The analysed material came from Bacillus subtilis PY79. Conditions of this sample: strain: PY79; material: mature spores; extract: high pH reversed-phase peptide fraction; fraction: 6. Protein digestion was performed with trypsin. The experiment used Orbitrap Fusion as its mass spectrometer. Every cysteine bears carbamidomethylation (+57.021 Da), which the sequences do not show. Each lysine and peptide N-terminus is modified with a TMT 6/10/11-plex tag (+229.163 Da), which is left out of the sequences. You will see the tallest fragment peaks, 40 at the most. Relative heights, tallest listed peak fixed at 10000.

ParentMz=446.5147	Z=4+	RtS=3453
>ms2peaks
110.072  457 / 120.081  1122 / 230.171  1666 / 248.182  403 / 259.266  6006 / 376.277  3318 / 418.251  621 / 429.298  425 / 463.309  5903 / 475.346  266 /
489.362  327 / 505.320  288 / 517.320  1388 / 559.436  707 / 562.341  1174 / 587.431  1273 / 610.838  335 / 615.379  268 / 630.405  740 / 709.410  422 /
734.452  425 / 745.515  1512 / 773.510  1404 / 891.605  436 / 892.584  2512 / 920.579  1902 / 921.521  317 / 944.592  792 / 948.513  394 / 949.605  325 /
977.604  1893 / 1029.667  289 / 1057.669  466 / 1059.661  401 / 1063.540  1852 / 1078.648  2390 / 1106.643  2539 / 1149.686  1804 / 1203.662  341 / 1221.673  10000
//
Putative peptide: KWFGEDVSK
ID confidence: confident
Modified residues: only the fixed ones
Molecular formula: C75[13C]12H134N15[15N]3O21
Calculated mass: 1782.0285 Da
Error: +0.7 ppm
Matched intensity: 66%
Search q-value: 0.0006
Protein match: L-cystine-binding protein TcyA (tcyA, P42199)
Position in protein: 260-268
Protein's organism: Bacillus subtilis
Order not shown by the fragments: none
Peak labels: [(376.277, "y(1)"), (463.309, "y(2)"), (587.431, "b(1)"), (773.510, "b(2)"), (920.579, "b(3)"), (977.604, "b(4)"), (1106.643, "b(5)"), (1221.673, "b(6)"), (1203.662, "b(6)-H2O"), (559.436, "a(1)"), (745.515, "a(2)"), (892.584, "a(3)"), (949.605, "a(4)"), (1078.648, "a(5)"), (120.081, "imm. F"), (230.171, "whole tag")]
Probably co-isolated: TSVIFGEK, 3+, precursor 446.94. Ions: b(2) 418.251, y(2) 505.320, b(3) 517.320, y(3) 562.341, b(4) 630.405, y(4) 709.410